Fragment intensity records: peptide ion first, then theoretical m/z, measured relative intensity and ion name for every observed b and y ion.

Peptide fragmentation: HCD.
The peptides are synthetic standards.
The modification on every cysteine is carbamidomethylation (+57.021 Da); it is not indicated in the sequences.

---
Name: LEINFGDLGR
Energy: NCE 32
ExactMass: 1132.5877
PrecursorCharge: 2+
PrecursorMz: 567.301
mz_array: [1020.511, 891.468, 778.384, 664.341, 517.273, 460.251, 356.218, 345.224, 243.134, 232.140, 175.119]
intensity_array: [1600, 8799, 10000, 5698, 5298, 600, 600, 4099, 9800, 500, 400]
annotation: ["y(9)", "y(8)", "y(7)", "y(6)", "y(5)", "y(4)", "b(3)", "y(3)", "b(2)", "y(2)", "y(1)"]

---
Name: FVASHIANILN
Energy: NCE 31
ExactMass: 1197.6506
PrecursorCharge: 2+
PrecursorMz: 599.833
mz_array: [1066.604, 953.520, 952.521, 840.436, 726.393, 655.356, 542.272, 477.264, 420.722, 247.144, 246.145, 133.061]
intensity_array: [1801, 10000, 600, 7002, 1000, 1400, 700, 600, 1400, 1100, 2500, 5400]
annotation: ["b(10)", "b(9)", "y(9)", "b(8)", "b(7)", "b(6)", "b(5)", "b(9)^2+", "b(8)^2+", "b(2)", "y(2)", "y(1)"]

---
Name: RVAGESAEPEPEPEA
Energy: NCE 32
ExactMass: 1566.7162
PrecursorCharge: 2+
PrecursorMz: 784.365
mz_array: [1252.580, 1123.538, 1026.485, 897.442, 800.390, 768.341, 671.347, 600.310, 542.246, 513.278, 316.150, 219.098]
intensity_array: [6099, 200, 4900, 200, 3501, 600, 500, 100, 1700, 300, 10000, 500]
annotation: ["b(12)", "b(11)", "b(10)", "b(9)", "b(8)", "y(7)", "b(7)", "b(6)", "y(5)", "b(5)", "y(3)", "y(2)"]

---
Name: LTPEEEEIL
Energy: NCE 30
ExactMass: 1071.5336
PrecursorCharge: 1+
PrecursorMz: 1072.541
mz_array: [959.457, 941.446, 858.409, 828.362, 699.320, 570.277, 215.139]
intensity_array: [1300, 2700, 10000, 8799, 7798, 2900, 1300]
annotation: ["y(8)", "b(8)", "y(7)", "b(7)", "b(6)", "b(5)", "b(2)"]

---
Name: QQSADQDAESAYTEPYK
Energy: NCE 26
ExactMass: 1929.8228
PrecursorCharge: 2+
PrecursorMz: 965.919
mz_array: [1674.713, 1587.681, 1524.609, 1516.644, 1401.617, 1294.518, 1273.558, 1158.531, 1131.455, 1087.494, 1060.418, 973.386, 958.452, 901.889, 871.420, 837.860, 800.383, 773.306, 701.312, 658.279, 637.319, 536.271, 530.221, 415.194, 407.229, 344.156, 310.176, 257.124, 147.113]
intensity_array: [1400, 600, 400, 1600, 1801, 100, 3999, 3701, 200, 3301, 200, 400, 5400, 400, 1600, 600, 3899, 400, 500, 300, 2900, 1801, 1400, 500, 10000, 900, 500, 3501, 600]
annotation: ["y(15)", "y(14)", "b(14)", "y(13)", "y(12)", "b(12)", "y(11)", "y(10)", "b(11)", "y(9)", "b(10)", "b(9)", "y(8)", "y(16)^2+", "y(7)", "y(15)^2+", "y(6)", "b(7)", "y(12)^2+", "b(6)", "y(5)", "y(4)", "b(5)", "b(4)", "y(3)", "b(3)", "y(2)", "b(2)", "y(1)"]

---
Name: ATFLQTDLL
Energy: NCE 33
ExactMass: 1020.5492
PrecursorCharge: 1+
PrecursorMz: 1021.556
mz_array: [890.462, 777.378, 662.351, 589.319, 561.303, 433.245, 320.160, 245.186, 173.092]
intensity_array: [938, 2188, 1562, 1250, 3438, 7812, 10000, 938, 1250]
annotation: ["b(8)", "b(7)", "b(6)", "y(5)", "b(5)", "b(4)", "b(3)", "y(2)", "b(2)"]

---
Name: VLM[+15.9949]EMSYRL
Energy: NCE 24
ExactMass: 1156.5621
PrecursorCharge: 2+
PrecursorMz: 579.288
mz_array: [1058.501, 945.417, 798.381, 707.310, 669.339, 620.278, 538.298, 529.754, 513.741, 489.238, 473.212, 451.266, 360.195, 288.203, 213.160, 132.102]
intensity_array: [800, 10000, 6299, 200, 3101, 700, 3201, 4700, 1801, 1100, 8901, 900, 1700, 600, 3501, 200]
annotation: ["y(8)", "y(7)", "y(6)", "b(6)", "y(5)", "b(5)", "y(4)", "y(8)^2+", "b(8)^2+", "b(4)", "y(7)^2+", "y(3)", "b(3)", "y(2)", "b(2)", "y(1)"]